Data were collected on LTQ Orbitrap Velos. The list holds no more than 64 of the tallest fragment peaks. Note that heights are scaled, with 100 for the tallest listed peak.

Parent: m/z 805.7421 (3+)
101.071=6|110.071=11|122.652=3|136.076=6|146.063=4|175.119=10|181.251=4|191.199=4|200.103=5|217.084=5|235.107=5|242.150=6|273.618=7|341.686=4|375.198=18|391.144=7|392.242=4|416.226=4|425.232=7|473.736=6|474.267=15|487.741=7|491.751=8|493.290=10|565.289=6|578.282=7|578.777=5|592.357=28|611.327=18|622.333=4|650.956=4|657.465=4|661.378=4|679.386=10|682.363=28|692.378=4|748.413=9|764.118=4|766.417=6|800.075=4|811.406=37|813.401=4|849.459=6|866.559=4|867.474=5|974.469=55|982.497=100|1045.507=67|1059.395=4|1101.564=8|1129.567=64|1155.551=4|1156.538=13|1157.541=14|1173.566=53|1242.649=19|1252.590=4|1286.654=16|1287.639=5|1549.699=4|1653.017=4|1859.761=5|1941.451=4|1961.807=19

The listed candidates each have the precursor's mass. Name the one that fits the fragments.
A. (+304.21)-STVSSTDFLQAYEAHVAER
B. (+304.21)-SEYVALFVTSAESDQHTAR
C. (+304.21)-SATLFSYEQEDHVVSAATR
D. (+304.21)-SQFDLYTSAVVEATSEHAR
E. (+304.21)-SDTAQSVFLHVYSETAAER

The answer is (+304.21)-STVSSTDFLQAYEAHVAER, option A.

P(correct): 0.99
Fragment ions:
101.071 → imm(Q)
110.071 → imm(H)
136.076 → imm(Y)
175.119 → y1
200.103 → int. QA
217.084 → int. TD
235.107 → int. AY
242.150 → int. LQ
341.686 → y6++
375.198 → y3
391.144 → int. SSTD
392.242 → b1
474.267 → y4
487.741 → y8++
493.290 → b2
578.282 → y10-H2O++
578.777 → y10-NH3++
592.357 → b3
611.327 → y5
661.378 → b4-H2O
679.386 → b4
682.363 → y6
748.413 → b5-H2O
766.417 → b5
811.406 → y7
849.459 → b6-H2O
867.474 → b6
974.469 → y8
982.497 → b7
1045.507 → y9
1101.564 → a8
1129.567 → b8
1155.551 → y10-H2O
1156.538 → y10-NH3
1157.541 → y10-NH3 isotope
1173.566 → y10
1242.649 → b9
1286.654 → y11
1287.639 → y11 isotope